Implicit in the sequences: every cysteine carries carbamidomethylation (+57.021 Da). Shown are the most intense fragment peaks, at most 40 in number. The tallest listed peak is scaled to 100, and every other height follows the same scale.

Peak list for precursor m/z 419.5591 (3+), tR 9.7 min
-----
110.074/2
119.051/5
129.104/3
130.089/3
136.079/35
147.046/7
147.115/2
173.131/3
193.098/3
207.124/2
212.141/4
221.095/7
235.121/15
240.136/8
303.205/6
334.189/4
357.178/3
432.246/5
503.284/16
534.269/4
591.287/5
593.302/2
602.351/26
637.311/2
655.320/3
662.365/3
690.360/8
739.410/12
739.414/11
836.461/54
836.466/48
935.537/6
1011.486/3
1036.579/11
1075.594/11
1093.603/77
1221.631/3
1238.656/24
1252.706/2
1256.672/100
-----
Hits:
1) YGTVPHVAEGVK, 99%
Formula: C57H89N15O17
Monoisotopic mass: 1255.6561 Da
Intensity explained: 70%
Precursor neutral mass: 1255.655 Da
Order not fixed by the main ion series: none
Fragment ions:
ion	m/z
precursor	1256.672
y11	1093.603
y8	836.461
y6	602.351
y5	503.284
PH internal	235.121
y7	739.410
y10	1036.579
y11-H2O	1075.594
b2	221.095
y3	303.205
y9	935.537
PHVAEG internal	591.287
y4	432.246
PHVAE internal	534.269
VPH internal	334.189
VAEG internal	357.178
b6	655.320
b10	1011.486
y1-NH3	130.089
a2	193.098
y1-H2O	129.104
b6-H2O	637.311
PH-CO internal	207.124
immonium H	110.074
y1	147.115

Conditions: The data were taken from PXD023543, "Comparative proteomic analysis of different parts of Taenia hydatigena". The sample under study is from Taenia hydatigena. The study compares the proteomes of two parts of the larval cyst (Cysticercus tenuicollis) of the canine tapeworm Taenia hydatigena: the scolex (CS) and the cyst without the scolex (CWS). The cysts were collected from the mesentery of slaughtered sheep and profiled by label-free LC-MS/MS, with selected proteins validated by Western blotting. Enzyme: trypsin. Instrument used: TripleTOF 5600.